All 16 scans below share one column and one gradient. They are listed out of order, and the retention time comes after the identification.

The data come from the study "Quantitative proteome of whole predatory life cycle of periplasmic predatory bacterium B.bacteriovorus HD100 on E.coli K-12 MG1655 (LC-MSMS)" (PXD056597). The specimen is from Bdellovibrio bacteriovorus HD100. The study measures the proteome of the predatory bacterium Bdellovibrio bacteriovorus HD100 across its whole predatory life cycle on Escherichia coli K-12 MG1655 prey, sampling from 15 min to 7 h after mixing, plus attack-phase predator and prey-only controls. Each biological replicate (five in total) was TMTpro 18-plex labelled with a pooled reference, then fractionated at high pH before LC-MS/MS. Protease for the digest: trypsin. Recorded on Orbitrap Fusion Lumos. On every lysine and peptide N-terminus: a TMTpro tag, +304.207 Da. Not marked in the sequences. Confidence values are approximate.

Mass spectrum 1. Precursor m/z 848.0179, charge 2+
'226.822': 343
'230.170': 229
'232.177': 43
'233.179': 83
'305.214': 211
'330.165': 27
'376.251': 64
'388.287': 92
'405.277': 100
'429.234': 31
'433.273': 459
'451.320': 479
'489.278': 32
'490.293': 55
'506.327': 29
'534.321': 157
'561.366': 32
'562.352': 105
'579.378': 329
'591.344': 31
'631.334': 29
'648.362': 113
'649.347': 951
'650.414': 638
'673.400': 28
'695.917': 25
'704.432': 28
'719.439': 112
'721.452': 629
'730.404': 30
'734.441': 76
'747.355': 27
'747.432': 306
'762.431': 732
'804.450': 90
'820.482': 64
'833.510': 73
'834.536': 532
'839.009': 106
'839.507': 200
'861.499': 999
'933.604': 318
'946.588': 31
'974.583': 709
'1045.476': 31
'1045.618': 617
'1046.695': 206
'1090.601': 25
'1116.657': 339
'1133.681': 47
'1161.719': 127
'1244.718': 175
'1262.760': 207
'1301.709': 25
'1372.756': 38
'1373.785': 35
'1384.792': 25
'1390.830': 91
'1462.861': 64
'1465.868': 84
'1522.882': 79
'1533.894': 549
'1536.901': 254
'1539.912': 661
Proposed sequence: QTDIVLAAQK
Estimated probability: 0.99
Explained peaks:
mz,ion
861.50,b5
649.35,b3
762.43,b4
974.58,b6
650.41,y3
721.45,y4
1045.62,b7
834.54,y5
451.32,y1
433.27,b1
1116.66,b8
579.38,y2
933.60,y6
305.21,tag ion
1262.76,y9
1046.70,y7
839.51,precursor-NH3^2
1244.72,b9
534.32,b2
1161.72,y8
839.01,precursor-H2O^2
562.35,y2-NH3
405.28,a1
734.44,a4
833.51,a5
561.37,y2-H2O
429.23,internal-TDIV
946.59,a6
631.33,b3-H2O
506.33,a2
704.43,y4-NH3
330.17,internal-TDI
Recorded at 61.4 min

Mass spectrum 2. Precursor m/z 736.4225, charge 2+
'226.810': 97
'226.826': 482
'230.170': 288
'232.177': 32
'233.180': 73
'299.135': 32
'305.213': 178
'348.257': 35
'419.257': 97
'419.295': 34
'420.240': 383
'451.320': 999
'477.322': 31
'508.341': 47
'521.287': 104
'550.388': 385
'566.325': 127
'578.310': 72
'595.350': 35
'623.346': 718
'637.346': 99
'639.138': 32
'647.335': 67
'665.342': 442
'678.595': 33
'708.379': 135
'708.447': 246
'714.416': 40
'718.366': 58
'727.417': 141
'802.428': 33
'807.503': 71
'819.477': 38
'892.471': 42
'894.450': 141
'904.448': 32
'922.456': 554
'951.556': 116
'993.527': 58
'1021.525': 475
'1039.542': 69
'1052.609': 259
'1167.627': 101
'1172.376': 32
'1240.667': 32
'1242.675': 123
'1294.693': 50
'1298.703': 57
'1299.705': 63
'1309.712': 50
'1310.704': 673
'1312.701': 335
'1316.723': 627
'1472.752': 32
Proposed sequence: DTGSAWVK
Estimated probability: 0.99
Explained peaks:
mz,ion
451.32,y1
922.46,b6
1021.53,b7
665.34,b4
550.39,y2
420.24,b1
1052.61,y7
305.21,tag ion
727.42,precursor-H2O^2
951.56,y6
521.29,b2
637.35,a4
578.31,b3
807.50,y4
647.34,b4-H2O
993.53,a7
718.37,b5-H2O
904.45,b6-H2O
Recorded at 56.0 min

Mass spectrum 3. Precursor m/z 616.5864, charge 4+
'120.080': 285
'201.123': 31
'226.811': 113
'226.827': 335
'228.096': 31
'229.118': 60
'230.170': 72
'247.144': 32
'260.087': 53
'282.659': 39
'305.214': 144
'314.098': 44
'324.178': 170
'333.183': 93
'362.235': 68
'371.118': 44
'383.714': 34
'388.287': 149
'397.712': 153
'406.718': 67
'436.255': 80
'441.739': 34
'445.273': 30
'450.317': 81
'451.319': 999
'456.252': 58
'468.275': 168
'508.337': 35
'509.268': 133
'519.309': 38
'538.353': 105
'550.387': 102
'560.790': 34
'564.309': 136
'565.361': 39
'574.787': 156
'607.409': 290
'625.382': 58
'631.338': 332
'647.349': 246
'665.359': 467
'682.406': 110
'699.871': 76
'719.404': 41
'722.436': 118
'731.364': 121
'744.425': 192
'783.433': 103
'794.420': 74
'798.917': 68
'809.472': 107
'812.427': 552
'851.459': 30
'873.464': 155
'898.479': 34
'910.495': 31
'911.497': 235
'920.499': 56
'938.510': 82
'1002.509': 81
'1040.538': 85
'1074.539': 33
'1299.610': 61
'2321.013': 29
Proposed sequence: YYLEEMKDTGSSK
Estimated probability: 0.99
Explained peaks:
mz,ion
451.32,y1
631.34,b2
744.43,b3
468.28,b1
873.46,b4
305.21,tag ion
682.41,y4
538.35,y2
783.43,b7^2
1002.51,b5
625.38,y3
898.48,y6
383.71,y5-NH3^2
851.46,y10-H2O^2
Recorded at 67.0 min

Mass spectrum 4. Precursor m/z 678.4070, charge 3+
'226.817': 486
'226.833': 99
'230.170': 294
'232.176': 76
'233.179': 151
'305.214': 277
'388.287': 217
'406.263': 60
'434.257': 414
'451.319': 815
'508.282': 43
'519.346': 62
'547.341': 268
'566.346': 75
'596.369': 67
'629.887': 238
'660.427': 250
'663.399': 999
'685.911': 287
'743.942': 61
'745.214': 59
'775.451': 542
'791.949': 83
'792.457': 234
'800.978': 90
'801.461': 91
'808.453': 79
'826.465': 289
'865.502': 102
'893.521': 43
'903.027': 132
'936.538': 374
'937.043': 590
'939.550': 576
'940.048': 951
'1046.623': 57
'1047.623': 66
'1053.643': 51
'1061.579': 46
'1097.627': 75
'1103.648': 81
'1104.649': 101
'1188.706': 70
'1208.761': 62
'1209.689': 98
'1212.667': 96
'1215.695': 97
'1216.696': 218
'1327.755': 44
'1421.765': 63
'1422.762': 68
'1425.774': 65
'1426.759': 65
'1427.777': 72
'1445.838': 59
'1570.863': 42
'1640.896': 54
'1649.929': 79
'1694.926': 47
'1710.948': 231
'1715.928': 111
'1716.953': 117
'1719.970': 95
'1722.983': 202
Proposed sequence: ELIDKYPDK
Estimated probability: 0.99
Explained peaks:
mz,ion
663.40,y3
451.32,y1
775.45,b4
434.26,b1
826.47,y4
685.91,b6^2
305.21,tag ion
547.34,b2
660.43,b3
629.89,y5^2
791.95,b8^2
808.45,y4-H2O
566.35,y2
519.35,a2
743.94,y7^2
406.26,a1
Recorded at 60.6 min

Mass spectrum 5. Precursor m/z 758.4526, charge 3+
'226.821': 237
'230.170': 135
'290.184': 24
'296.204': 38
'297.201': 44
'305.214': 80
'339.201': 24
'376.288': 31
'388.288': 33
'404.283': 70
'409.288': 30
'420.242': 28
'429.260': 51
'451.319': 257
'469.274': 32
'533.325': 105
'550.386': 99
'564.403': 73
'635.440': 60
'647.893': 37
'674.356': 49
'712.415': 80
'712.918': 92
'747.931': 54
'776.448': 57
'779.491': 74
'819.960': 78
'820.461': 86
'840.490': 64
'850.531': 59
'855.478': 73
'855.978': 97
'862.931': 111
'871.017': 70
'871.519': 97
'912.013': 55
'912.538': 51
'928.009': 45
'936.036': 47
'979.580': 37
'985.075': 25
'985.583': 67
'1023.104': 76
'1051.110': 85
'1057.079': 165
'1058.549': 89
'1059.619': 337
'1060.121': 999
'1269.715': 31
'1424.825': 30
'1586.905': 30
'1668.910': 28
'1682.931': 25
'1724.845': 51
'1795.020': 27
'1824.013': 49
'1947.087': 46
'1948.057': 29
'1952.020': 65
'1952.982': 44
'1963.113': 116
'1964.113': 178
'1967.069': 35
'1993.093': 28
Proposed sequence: VEPARPVAAVEAGSALK
Estimated probability: 0.99
Explained peaks:
mz,ion
451.32,y1
533.33,b2
871.52,y15^2+i
855.98,b15^2+i
712.92,b11^2+i
820.46,b14^2+i
305.21,tag ion
712.42,b11^2
819.96,b14^2
779.49,y5
564.40,y2
855.48,b15^2
871.02,y15^2
404.28,b1
840.49,b5-NH3
635.44,y3
850.53,y6
776.45,b13^2
912.01,b16^2
747.93,b12^2
429.26,b5^2
979.58,y7
647.89,b10^2
469.27,b6-NH3^2
376.29,a1
339.20,internal-PVAA
Recorded at 61.9 min

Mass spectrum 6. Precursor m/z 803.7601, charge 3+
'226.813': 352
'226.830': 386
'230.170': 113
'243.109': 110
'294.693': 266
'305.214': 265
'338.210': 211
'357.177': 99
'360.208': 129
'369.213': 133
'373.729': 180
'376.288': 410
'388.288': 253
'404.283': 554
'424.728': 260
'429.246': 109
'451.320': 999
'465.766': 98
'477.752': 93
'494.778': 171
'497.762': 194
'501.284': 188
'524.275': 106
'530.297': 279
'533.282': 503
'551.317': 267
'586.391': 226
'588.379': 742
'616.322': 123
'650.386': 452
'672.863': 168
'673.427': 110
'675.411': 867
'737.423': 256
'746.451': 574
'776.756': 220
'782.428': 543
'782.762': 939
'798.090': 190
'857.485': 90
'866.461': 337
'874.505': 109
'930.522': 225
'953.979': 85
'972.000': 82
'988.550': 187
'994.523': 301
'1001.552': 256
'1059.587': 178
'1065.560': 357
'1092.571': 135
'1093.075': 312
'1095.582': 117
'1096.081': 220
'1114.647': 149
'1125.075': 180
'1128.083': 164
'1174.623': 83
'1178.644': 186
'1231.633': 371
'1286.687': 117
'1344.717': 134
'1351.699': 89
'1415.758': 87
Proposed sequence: VM[+15.9949]VSEQALGDANQASHK
Estimated probability: 0.99
Explained peaks:
mz,ion
451.32,y1
782.76,precursor-CH4SO^3+i
675.41,y3
588.38,y2
746.45,y4
404.28,b1
782.43,precursor-CH4SO^3
650.39,b3
376.29,a1
1231.63,y9
1065.56,b7
866.46,b5
994.52,b6
530.30,y7^2
551.32,b2
294.69,y2^2
305.21,tag ion
737.42,b4
1001.55,b7-CH4SO
586.39,b3-CH4SO
930.52,b6-CH4SO
338.21,y3^2
798.09,precursor-NH3^3
988.55,y6
1178.64,b8
373.73,y4^2
1059.59,y7
494.78,y6^2
672.86,y10^2
1114.65,b8-CH4SO
1344.72,y10
616.32,y9^2
1286.69,b10-CH4SO
243.11,internal-NQ
874.51,y5
429.25,y5-NH3^2
357.18,internal-ALGD
857.49,y5-NH3
1415.76,y11
1174.62,y8
Recorded at 54.0 min

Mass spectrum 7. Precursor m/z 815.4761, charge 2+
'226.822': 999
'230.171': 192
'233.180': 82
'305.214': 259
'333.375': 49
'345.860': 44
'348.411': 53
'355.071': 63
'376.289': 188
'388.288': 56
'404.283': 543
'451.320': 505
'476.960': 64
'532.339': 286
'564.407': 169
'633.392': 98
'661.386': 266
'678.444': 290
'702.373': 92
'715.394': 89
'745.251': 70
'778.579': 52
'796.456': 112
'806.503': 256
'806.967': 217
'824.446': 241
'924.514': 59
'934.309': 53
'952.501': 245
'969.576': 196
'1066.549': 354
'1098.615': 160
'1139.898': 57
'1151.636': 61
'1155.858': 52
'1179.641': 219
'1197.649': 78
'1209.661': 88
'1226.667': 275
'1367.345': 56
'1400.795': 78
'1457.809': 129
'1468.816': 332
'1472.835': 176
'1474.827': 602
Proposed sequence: VQEYQNLK
Estimated probability: 0.99
Explained peaks:
mz,ion
404.28,b1
451.32,y1
1066.55,b6
678.44,y3
532.34,b2
1226.67,y7
661.39,b3
305.21,tag ion
806.50,y4
952.50,b5
824.45,b4
1179.64,b7
806.97,precursor-NH3^2
969.58,y5
376.29,a1
564.41,y2
1098.62,y6
796.46,a4
633.39,a3
1209.66,y7-NH3
1151.64,a7
924.51,a5
Recorded at 55.5 min

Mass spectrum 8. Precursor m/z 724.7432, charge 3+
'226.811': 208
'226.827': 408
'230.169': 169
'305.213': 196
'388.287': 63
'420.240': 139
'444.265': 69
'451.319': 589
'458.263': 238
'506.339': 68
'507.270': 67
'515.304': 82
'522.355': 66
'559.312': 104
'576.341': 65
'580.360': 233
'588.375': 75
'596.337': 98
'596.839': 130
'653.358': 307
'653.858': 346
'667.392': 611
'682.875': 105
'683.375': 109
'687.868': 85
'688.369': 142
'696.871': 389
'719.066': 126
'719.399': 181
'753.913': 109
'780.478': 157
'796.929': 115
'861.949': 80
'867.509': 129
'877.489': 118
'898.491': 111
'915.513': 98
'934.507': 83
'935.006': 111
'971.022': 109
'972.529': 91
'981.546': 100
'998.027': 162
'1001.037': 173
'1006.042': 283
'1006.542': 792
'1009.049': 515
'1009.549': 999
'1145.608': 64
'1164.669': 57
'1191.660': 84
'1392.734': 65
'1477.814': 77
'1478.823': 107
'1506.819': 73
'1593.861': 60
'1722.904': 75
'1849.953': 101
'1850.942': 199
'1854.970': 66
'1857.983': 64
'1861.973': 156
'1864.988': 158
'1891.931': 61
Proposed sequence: DRPLEIYNSLSEK
Estimated probability: 0.99
Explained peaks:
mz,ion
667.39,y3
451.32,y1
696.87,b9^2
653.86,b8^2+i
653.36,b8^2
458.26,b5^2
580.36,y2
305.21,tag ion
719.40,precursor-NH3^3+i
780.48,y4
688.37,b9-NH3^2
420.24,b1
596.84,b7^2+i
867.51,y5
719.07,precursor-NH3^3
796.93,b11^2
898.49,b5-NH3
559.31,b2-NH3
981.55,y6
596.34,b7^2
915.51,b5
687.87,b9-H2O^2
1191.66,b7
576.34,b2
1392.73,b9
Recorded at 68.1 min

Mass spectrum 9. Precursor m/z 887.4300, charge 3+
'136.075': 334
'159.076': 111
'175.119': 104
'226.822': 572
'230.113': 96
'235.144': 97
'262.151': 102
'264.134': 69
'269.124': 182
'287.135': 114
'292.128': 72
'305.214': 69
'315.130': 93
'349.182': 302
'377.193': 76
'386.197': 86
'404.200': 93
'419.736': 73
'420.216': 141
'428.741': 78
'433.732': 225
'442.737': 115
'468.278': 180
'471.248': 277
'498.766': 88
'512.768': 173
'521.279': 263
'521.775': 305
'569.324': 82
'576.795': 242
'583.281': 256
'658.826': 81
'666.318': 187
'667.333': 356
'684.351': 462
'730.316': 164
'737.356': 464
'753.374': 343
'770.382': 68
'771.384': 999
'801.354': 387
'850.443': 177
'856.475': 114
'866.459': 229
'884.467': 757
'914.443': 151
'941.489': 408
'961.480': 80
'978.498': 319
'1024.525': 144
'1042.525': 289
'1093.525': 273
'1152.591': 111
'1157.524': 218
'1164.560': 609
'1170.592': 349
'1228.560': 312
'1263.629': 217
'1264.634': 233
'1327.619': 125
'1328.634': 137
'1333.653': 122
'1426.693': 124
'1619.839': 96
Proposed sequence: YTDSIGTQYVADQLAM[+15.9949]YASSR
Estimated probability: 0.99
Explained peaks:
mz,ion
771.38,b4
884.47,b5
1164.56,y11-CH4SO
737.36,y7-CH4SO
684.35,b3
941.49,b6
801.35,y7
1170.59,b8
753.37,b4-H2O
136.08,imm. Y
978.50,y9-CH4SO
1228.56,y11
349.18,y3
1042.53,b7
1093.53,y10-CH4SO
583.28,y5
1264.63,y12-CH4SO+i
866.46,b5-H2O
1157.52,y10
1263.63,y12-CH4SO
666.32,y6-CH4SO
269.12,internal-GTQ-H2O
468.28,b1
850.44,y8-CH4SO
730.32,y6
914.44,y8
1024.53,b7-H2O
420.22,y4
1327.62,y12
1426.69,y13-CH4SO
1333.65,b9
856.48,a5
287.14,internal-GTQ
159.08,internal-GT
1152.59,b8-H2O
175.12,y1
262.15,y2
230.11,internal-TQ
315.13,internal-ADQ
569.32,b2
292.13,internal-QY
305.21,tag ion
264.13,internal-QY-CO
Recorded at 83.8 min

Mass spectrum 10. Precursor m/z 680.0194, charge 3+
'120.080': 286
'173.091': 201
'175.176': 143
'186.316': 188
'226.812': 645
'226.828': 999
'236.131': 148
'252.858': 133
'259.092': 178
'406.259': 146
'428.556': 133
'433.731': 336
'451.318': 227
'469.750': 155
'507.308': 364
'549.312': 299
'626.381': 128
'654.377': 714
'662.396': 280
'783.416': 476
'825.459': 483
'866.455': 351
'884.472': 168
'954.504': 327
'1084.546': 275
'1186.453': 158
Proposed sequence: TTFETAEEYLNFIR
Estimated probability: 0.99
Explained peaks:
mz,ion
654.38,b3
825.46,y6
783.42,b4
507.31,b2
866.46,b5-H2O
954.50,y7
549.31,y4
120.08,imm. F
662.40,y5
1084.55,b7
173.09,internal-TA
259.09,internal-EE
884.47,b5
406.26,b1
626.38,a3
Recorded at 88.7 min

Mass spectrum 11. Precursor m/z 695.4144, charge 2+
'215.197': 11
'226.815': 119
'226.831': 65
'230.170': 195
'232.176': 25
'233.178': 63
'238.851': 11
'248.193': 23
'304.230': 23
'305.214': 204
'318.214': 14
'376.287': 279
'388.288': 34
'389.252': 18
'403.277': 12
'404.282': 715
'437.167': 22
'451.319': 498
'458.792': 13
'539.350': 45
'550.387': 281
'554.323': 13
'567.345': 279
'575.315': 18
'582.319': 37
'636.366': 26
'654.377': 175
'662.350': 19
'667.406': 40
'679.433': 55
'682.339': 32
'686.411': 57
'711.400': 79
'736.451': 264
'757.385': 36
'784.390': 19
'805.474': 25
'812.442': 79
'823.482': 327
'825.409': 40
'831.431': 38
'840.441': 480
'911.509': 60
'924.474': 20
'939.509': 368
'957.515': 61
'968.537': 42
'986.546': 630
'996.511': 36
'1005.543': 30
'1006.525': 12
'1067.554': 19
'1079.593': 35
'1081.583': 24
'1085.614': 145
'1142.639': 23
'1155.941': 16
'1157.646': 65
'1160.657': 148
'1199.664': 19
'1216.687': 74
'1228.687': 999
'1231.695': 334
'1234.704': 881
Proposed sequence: VYSGEVK
Estimated probability: 0.99
Explained peaks:
mz,ion
404.28,b1
986.55,y6
451.32,y1
840.44,b5
939.51,b6
823.48,y5
550.39,y2
376.29,a1
567.35,b2
736.45,y4
305.21,tag ion
654.38,b3
711.40,b4
812.44,a5
911.51,a6
686.41,precursor-H2O^2
679.43,y3
539.35,a2
968.54,y6-H2O
636.37,b3-H2O
805.47,y5-H2O
437.17,internal-YSGE
Recorded at 50.6 min

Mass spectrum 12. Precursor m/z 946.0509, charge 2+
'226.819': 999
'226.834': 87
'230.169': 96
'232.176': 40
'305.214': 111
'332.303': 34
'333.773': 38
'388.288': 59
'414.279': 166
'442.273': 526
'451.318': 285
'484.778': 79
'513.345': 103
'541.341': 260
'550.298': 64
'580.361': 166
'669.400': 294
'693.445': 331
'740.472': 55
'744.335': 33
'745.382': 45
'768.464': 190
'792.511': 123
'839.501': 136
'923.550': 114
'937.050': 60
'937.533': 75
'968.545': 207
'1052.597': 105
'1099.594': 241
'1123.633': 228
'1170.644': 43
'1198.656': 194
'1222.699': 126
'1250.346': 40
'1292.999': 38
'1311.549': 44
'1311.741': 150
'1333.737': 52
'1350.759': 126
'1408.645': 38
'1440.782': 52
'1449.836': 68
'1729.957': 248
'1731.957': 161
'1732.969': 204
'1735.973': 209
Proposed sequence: HVQVAEMVIEK
Estimated probability: 0.99
Explained peaks:
mz,ion
442.27,b1
693.45,y3
669.40,b3
451.32,y1
541.34,b2
1099.59,b7
1123.63,y7
968.55,b6
1198.66,b8
768.46,b4
414.28,a1
580.36,y2
1311.74,b9
839.50,b5
1350.76,y9
1222.70,y8
792.51,y4
923.55,y5
305.21,tag ion
1052.60,y6
513.35,a2
484.78,b6^2
937.53,precursor-NH3^2
1449.84,y10
550.30,b7^2
937.05,precursor-H2O^2
740.47,a4
1333.74,y9-NH3
1440.78,b10
Recorded at 65.0 min

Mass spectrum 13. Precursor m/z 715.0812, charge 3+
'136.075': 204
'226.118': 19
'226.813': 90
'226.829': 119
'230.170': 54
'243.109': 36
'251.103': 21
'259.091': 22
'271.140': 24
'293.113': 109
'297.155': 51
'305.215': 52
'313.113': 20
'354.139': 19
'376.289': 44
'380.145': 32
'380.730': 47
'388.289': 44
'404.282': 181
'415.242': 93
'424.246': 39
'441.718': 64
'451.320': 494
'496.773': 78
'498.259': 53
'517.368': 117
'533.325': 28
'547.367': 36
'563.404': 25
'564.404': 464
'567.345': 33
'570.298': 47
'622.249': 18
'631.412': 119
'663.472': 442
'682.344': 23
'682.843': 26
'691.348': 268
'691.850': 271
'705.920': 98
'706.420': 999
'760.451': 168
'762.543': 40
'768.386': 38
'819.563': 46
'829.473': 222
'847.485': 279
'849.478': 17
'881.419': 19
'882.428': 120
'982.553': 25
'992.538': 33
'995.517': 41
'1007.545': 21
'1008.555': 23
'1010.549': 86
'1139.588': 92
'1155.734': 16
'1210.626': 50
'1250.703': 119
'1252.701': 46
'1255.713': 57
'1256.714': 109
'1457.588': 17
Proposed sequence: VLNESYEANGVVLK
Estimated probability: 0.99
Explained peaks:
mz,ion
451.32,y1
564.40,y2
663.47,y3
847.49,b5
829.47,b5-H2O
136.08,imm. Y
404.28,b1
760.45,b4
631.41,b3
517.37,b2
293.11,internal-YE
1139.59,b7
1010.55,b6
305.22,tag ion
1210.63,b8
819.56,y5
376.29,a1
762.54,y4
243.11,internal-ANG
567.35,y8^2
992.54,b6-H2O
380.15,internal-ESY
982.55,a6
271.14,internal-NGV
251.10,internal-SY
Recorded at 72.4 min

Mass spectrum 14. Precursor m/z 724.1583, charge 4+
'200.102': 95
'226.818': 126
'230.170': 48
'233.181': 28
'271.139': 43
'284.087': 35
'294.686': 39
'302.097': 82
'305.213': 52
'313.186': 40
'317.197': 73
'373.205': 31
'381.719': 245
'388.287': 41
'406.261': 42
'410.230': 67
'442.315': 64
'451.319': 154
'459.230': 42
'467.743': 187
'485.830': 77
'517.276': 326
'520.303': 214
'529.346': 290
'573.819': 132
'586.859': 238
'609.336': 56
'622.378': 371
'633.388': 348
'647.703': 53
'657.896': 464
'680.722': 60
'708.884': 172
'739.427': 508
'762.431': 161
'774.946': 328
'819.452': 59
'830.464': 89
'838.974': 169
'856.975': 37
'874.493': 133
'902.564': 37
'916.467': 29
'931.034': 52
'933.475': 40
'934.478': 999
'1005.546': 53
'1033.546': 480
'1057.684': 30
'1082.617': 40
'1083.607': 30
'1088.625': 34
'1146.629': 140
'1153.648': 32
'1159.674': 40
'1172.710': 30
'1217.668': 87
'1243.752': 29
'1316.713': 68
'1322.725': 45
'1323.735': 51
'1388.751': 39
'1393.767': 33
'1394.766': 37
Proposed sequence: TNLEGDVLAQAYAADSSKK
Estimated probability: 0.99
Explained peaks:
mz,ion
934.48,b6
739.43,y8^2
1033.55,b7
657.90,y7^2
622.38,y6^2
633.39,b3
774.95,y9^2
529.35,y4^2
586.86,y5^2
520.30,b2
838.97,y10^2
762.43,b4
451.32,y1
1146.63,b8
874.49,y11^2
200.10,internal-AQ
830.46,y10-NH3^2
1217.67,b9
302.10,internal-EGD
485.83,y3^2
442.32,y2^2
819.45,b5
1005.55,a7
931.03,y12^2
305.21,tag ion
271.14,internal-AQA
406.26,b1
313.19,internal-LAQ
284.09,internal-EGD-H2O
1172.71,y5
1057.68,y4
916.47,b6-H2O
1243.75,y6
Recorded at 73.9 min

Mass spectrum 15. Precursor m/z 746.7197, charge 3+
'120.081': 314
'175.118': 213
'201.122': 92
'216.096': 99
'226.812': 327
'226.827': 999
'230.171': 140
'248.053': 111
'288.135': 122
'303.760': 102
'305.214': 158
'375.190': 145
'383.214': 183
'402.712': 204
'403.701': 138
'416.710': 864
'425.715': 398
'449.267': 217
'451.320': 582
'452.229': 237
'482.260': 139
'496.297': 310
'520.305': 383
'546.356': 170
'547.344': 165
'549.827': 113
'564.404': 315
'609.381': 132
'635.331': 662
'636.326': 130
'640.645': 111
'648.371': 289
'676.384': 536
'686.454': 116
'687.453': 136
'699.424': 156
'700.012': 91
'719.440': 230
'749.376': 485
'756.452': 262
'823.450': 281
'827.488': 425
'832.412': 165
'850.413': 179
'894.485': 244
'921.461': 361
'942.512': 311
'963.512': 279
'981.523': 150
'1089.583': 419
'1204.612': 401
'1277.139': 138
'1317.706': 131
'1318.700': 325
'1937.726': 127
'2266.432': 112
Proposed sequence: SGADNTALDFDAFLLAHR
Estimated probability: 0.99
Explained peaks:
mz,ion
635.33,b4
749.38,b5
827.49,y7
1089.58,y9
1204.61,y10
520.31,b3
921.46,b7
120.08,imm. F
942.51,y8
496.30,y4
756.45,y6
449.27,b2
175.12,y1
383.21,y3
850.41,b6
832.41,b6-H2O
305.21,tag ion
609.38,y5
1317.71,y11
Recorded at 84.7 min

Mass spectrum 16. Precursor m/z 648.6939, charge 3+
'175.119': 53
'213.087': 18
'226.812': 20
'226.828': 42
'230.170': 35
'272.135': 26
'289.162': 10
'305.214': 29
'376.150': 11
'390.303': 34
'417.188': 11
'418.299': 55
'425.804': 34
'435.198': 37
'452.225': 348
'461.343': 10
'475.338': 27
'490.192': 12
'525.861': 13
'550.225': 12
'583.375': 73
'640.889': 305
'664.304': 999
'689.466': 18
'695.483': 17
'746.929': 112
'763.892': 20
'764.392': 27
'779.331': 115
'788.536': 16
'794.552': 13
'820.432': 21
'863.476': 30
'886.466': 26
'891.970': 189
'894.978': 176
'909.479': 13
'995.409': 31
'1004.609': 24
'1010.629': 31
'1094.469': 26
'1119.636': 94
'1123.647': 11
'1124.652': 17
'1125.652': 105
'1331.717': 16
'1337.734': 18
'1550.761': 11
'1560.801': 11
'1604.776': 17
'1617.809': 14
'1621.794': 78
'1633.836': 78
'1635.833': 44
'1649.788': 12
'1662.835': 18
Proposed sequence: IKVTDDPDYNR
Estimated probability: 0.99
Explained peaks:
mz,ion
664.30,y5
452.23,y3
640.89,b6^2
779.33,y6
746.93,b8^2
583.38,b5^2
418.30,b1
175.12,y1
435.20,y3-NH3
425.80,b2^2
390.30,a1
995.41,y8
305.21,tag ion
764.39,y10^2+i
475.34,b3^2
272.14,y2-NH3
1094.47,y9
763.89,y10^2
213.09,internal-DP
525.86,b4^2
490.19,internal-PDYN
550.23,y4-NH3
376.15,internal-PDY
289.16,y2
Recorded at 49.8 min